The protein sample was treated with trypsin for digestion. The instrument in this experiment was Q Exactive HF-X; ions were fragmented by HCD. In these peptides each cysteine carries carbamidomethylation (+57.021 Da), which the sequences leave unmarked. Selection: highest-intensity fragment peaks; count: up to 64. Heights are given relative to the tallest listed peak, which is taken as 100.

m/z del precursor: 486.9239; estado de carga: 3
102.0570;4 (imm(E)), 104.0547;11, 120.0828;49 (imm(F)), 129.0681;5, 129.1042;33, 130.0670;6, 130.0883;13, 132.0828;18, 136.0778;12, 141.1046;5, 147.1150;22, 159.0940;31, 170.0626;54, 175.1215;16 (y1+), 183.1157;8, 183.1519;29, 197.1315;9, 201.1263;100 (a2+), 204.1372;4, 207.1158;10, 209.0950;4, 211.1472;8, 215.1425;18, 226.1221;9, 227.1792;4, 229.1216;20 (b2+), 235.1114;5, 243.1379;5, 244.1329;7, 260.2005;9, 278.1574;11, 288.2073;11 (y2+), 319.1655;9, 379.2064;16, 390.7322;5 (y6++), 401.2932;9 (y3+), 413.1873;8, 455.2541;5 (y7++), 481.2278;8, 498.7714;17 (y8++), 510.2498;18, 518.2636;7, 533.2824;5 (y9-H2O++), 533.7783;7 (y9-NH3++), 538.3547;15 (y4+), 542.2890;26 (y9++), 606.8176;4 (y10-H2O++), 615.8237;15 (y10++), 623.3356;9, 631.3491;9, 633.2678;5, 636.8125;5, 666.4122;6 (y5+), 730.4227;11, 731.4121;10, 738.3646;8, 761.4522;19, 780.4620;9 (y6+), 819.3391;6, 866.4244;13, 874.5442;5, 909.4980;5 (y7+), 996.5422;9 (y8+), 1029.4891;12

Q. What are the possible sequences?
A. DLFSSENQHLIR
ID confidence: 0.99
Apparently also in the isolation window: WDKYGADLMTMK [z=3] - 147.1150 (y1+) | 278.1574 (y2+) | 379.2064 (y3+) | 510.2498 (y4+) | 623.3356 (y5+) | 738.3646 (y6+) | 866.4244 (y8+) | 1029.4891 (y9+)